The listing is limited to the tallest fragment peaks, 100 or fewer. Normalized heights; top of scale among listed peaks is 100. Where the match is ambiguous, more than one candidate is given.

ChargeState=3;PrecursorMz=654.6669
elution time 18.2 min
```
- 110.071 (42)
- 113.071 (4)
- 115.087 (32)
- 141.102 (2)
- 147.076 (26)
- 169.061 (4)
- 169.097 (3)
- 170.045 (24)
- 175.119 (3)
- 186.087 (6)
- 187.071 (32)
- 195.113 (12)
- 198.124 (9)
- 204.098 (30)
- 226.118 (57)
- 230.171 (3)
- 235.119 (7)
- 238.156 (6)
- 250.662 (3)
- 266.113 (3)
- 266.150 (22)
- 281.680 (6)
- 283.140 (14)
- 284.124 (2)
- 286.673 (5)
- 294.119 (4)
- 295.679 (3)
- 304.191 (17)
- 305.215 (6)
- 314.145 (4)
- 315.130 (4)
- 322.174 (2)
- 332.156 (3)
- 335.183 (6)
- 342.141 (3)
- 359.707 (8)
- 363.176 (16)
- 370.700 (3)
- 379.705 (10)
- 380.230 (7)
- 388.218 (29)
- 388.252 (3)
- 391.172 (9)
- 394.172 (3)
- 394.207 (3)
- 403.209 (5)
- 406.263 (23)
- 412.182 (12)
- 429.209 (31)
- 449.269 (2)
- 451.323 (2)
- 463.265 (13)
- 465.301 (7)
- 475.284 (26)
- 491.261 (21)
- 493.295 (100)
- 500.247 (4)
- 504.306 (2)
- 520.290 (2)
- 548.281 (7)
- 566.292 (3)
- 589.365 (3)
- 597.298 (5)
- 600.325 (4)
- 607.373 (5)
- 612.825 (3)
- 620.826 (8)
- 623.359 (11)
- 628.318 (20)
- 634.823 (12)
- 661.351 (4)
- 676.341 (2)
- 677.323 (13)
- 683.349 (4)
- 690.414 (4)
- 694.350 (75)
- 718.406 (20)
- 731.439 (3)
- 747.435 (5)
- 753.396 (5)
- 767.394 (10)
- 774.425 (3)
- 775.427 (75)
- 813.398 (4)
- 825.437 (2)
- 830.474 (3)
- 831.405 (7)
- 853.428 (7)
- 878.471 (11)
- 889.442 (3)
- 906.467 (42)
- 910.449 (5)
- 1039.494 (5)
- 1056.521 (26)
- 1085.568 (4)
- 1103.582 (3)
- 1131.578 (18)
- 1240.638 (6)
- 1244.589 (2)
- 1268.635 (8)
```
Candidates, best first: {"[TMTpro]-TSPQGMPQHPPAPQGQ": 0.99}
PTMs: a TMTpro tag on the N-terminus; Elemental formula: C78[13C]7H133N23[15N]2O26S; Calculated mass: 1960.9750 Da; Precursor mass error: +2.0 ppm; Explained intensity: 75%; Cleavages seen: 13 of 15; Protein match: Far upstream element-binding protein 1 (FUBP1, Q96AE4); Taxon: Homo sapiens; Precursor neutral mass: 1960.979 Da; Specificity: one end was not made by the enzyme
Fragment assignments:
- 110.071: Imm-H
- 141.102: int. PA-CO
- 147.076: y1
- 169.097: int. PA
- 186.087: y2-H2O
- 187.071: y2-NH3
- 195.113: int. PP
- 198.124: int. PQ-CO
- 204.098: y2
- 226.118: int. PQ
- 235.119: int. HP
- 266.150: int. PPA
- 283.140: int. PQG
- 305.215: intact tag
- 314.145: y3-H2O
- 315.130: y3-NH3
- 332.156: y3
- 363.176: int. PQH
- 394.207: int. PAPQ
- 403.209: int. HPPA
- 406.263: b1
- 412.182: y4-NH3
- 429.209: y4
- 465.301: a2
- 475.284: b2-H2O
- 491.261: int. PPAPQ
- 493.295: b2
- 500.247: y5
- 548.281: int. PPAPQG
- 597.298: y6
- 628.318: int. PQHPPA
- 634.823: b9²⁺
- 677.323: y7-NH3
- 683.349: b10²⁺
- 690.414: a4
- 694.350: y7
- 718.406: b4
- 747.435: a5
- 767.394: b12²⁺
- 775.427: b5
- 831.405: y8
- 878.471: a6
- 889.442: b6-NH3
- 906.467: b6
- 1039.494: y10-NH3
- 1056.521: y10
- 1103.582: a8
- 1131.578: b8
- 1240.638: a9
- 1244.589: y12
- 1268.635: b9

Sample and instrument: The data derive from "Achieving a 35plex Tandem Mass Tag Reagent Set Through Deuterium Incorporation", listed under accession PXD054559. Species: Homo sapiens. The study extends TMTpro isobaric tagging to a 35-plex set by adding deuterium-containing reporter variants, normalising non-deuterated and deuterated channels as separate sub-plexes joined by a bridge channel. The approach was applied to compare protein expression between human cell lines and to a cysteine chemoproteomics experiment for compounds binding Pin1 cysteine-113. Sample conditions: material: cells. Enzyme: trypsin. The experiment used HCD for fragmentation.